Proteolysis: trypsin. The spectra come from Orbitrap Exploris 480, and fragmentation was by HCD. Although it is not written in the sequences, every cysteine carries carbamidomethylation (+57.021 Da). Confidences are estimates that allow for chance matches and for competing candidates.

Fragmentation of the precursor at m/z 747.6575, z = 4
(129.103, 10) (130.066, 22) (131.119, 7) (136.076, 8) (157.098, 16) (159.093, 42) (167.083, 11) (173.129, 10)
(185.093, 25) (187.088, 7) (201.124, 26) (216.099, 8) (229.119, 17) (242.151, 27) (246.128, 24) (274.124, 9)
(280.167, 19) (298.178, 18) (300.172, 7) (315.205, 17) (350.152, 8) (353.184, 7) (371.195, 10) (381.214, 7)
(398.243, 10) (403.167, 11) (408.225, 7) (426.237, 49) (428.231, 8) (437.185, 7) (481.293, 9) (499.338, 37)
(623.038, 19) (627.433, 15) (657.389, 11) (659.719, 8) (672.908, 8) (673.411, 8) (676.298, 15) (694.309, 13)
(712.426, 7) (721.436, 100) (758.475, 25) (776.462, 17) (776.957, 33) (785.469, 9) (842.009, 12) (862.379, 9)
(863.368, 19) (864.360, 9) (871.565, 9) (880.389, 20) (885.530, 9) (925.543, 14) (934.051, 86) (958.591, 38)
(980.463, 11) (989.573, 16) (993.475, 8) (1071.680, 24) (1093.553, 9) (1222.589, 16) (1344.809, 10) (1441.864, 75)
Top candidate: VENTSYWLQPSLQPSSVISIMKPVRK
Confidence: firm, 99%
Other possibilities: none
PTMs: none; Elemental formula: C135H219N35O39S; Error: +2.0 ppm; Intensity explained: 83%; Neutral mass: 2986.601 Da
Annotation: 129.103: y1-H2O, 136.076: immonium Y, 157.098: internal PS-CO, 159.093: immonium W, 167.083: internal PS-H2O, 185.093: internal PS, 201.124: a2, 216.099: internal NT, 229.119: b2, 242.151: internal LQ, 280.167: internal PSL-H2O, 298.178: internal PSL, 300.172: internal WL, 350.152: internal YW, 371.195: internal PSSV, 426.237: internal LQPS, 428.231: internal WLQ, 437.185: internal SYW, 481.293: y13+++, 499.338: y4, 623.038: y17+++, 627.433: y5, 672.908: y12++, 673.411: y12++ M+1, 676.298: b6-H2O, 694.309: b6, 712.426: y13-H2O++, 721.436: y13++, 758.475: y6, 776.462: y14-H2O++, 776.957: y14-NH3++, 785.469: y14++, 842.009: y15++, 862.379: b7-H2O, 863.368: b7-NH3, 871.565: y7, 880.389: b7, 885.530: y16++, 925.543: y17-NH3++, 934.051: y17++, 958.591: y8, 989.573: y18-NH3++, 993.475: b8, 1071.680: y9, 1344.809: y12, 1441.864: y13